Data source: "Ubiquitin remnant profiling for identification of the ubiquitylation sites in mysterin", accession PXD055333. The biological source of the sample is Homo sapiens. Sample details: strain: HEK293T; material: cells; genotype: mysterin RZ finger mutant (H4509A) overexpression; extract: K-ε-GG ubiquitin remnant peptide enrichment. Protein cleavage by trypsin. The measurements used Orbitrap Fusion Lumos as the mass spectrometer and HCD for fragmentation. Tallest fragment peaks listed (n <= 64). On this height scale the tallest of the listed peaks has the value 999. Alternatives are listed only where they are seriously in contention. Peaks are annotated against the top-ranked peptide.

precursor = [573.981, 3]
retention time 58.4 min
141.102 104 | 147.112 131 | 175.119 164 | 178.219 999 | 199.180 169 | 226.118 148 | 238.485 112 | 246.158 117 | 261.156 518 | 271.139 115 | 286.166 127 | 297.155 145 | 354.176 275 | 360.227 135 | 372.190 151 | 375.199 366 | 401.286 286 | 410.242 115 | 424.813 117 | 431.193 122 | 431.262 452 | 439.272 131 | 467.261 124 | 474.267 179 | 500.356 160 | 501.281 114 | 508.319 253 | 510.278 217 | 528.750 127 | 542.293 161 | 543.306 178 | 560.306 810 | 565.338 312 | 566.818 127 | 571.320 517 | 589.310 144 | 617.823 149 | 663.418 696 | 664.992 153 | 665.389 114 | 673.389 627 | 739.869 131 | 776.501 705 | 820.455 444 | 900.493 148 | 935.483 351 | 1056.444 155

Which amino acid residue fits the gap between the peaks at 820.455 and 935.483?
The residue matching the gap of 115.028 is aspartate (D), residue mass 115.027.

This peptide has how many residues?
The peptide is 14 residues long.

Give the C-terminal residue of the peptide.
Lysine (K).

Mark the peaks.
147.112,y_1
261.156,y_2
360.227,y_3
431.262,y_4
560.306,y_5
673.389,y_6
820.455,y_7
935.483,y_8
589.310,y_9(2+)
739.869,y_12(2+)
543.306,b_5
900.493,b_7
542.293,y_5-H2O

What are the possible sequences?
KIATEK(+114.04)DFLEAVNK, 90%; alternatively K(+114.04)IATEKDFLEAVNK, 10%

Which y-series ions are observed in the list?
y1, y2, y3, y4, y5, y6, y7, y8, y9 and y12.

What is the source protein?
26S proteasome regulatory subunit 7 (PSMC2, P35998), residues 402 to 415.

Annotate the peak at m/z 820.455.
m/z 820.455, ion y_7, the last 7 residues (FLEAVNK), charge 1+.

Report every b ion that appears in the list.
b5 and b7.